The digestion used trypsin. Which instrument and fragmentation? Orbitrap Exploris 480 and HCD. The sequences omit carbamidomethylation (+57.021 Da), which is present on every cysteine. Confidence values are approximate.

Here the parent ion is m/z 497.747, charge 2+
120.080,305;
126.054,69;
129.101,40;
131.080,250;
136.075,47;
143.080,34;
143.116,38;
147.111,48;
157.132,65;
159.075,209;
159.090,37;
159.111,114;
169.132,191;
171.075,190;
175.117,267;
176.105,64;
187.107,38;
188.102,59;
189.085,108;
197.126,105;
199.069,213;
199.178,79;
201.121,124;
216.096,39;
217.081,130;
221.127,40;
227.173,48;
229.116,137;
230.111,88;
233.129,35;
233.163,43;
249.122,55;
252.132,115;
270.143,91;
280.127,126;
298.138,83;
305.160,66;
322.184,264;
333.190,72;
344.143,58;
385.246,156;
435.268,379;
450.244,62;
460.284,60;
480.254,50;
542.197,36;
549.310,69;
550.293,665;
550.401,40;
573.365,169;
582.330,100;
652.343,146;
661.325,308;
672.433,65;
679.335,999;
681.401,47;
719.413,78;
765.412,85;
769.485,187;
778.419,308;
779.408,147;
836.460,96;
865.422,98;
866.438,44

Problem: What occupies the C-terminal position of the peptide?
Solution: Arginine, written R.

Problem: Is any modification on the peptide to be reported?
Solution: None to report.

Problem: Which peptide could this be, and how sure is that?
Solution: ESVEDLFR
Certainty: firm
Competing matches: none close

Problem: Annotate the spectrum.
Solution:
120.080: immonium F
159.111: int SV-CO
175.117: y1
187.107: int SV
189.085: a2
199.069: b2-H2O
201.121: int VE-CO
217.081: b2
229.116: int VE
298.138: b3-H2O
305.160: y2-NH3
322.184: y2
344.143: int VED
435.268: y3
550.293: y4
661.325: y5-H2O
679.335: y5

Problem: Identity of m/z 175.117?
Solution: The ion at m/z 175.117 is y1, corresponding to the last residue (R), charge 1+.

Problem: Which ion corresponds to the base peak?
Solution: m/z 679.335 is assigned as y5, that is, the last 5 residues (EDLFR), charge 1+.